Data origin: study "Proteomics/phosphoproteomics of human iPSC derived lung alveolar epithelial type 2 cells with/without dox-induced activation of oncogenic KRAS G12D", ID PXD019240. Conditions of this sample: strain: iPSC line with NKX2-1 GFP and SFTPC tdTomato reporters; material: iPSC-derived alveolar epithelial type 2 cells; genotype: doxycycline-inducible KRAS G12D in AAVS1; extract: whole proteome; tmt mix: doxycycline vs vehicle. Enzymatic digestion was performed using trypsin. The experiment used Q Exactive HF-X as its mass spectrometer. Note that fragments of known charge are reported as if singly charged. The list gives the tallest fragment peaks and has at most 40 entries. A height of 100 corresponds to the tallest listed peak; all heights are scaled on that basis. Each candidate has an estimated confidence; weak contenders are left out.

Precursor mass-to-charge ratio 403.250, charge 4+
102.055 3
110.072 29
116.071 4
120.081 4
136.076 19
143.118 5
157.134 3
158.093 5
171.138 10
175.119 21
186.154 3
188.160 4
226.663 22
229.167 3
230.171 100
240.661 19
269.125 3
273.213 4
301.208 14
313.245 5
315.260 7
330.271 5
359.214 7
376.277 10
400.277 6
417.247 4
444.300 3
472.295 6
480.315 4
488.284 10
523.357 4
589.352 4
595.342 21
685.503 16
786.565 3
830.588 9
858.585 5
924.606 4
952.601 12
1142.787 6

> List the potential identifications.
[+229.1629]-IHDK[+229.1629]AVALER - very high

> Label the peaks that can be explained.
102.055 Imm-E
110.072 Imm-H
158.093 y1-NH3
175.119 y1
230.171 cleaved tag
240.661 b2²⁺
315.260 a1
417.247 y3
480.315 b2
488.284 y4
595.342 b3
924.606 a4
952.601 b4

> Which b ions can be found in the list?
b2, b3 and b4.